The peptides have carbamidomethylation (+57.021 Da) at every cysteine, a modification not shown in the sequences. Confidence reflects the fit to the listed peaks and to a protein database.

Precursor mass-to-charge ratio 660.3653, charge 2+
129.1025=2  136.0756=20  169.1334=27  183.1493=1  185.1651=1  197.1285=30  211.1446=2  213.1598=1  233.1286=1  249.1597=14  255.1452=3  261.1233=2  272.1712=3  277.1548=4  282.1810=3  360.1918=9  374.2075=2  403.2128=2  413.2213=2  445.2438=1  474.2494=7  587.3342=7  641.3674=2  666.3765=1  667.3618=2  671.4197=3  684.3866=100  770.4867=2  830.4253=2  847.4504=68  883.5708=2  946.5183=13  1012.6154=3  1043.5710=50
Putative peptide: LYPVYPLAMPR
Est. probability: 0.99
Mods: none
Molecular formula: C64H98N14O14S
Mass error: +4.0 ppm
Intensity explained: 96%
Cleavages seen: 8 of 10
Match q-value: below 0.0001
Protein: Flagellar filament outer layer protein (flaA, A0A0B7GZY3)
Residues: 243-253
Residues whose order the peaks leave open: L1-Y2, P10-R11
Peak annotations: 272.1712 [y2]; 403.2128 [y3]; 474.2494 [y4]; 587.3342 [y5]; 684.3866 [y6]; 847.4504 [y7]; 946.5183 [y8]; 1043.5710 [y9]; 277.1548 [b2]; 374.2075 [b3]; 255.1452 [y2-NH3]; 667.3618 [y6-NH3]; 830.4253 [y7-NH3]; 249.1597 [a2]; 169.1334 [internal PV-CO]; 183.1493 [internal PL-CO]; 197.1285 [internal PV]; 211.1446 [internal PL]; 233.1286 [internal YP-CO]; 261.1233 [internal YP]; 282.1810 [internal PLA]; 360.1918 [internal YPV]; 413.2213 [internal PLAM]; 445.2438 [internal YPLA]; 641.3674 [internal PVYPLA]; 136.0756 [Imm-Y]

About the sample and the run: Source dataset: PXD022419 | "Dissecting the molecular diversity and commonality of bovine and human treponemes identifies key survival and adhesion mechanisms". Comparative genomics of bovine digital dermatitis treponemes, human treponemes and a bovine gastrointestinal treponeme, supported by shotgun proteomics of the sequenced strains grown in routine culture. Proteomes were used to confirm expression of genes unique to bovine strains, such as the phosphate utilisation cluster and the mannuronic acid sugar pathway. The sample: organism: Treponema phagedenis; material: cell pellet. The protease here was trypsin. Run on Q Exactive.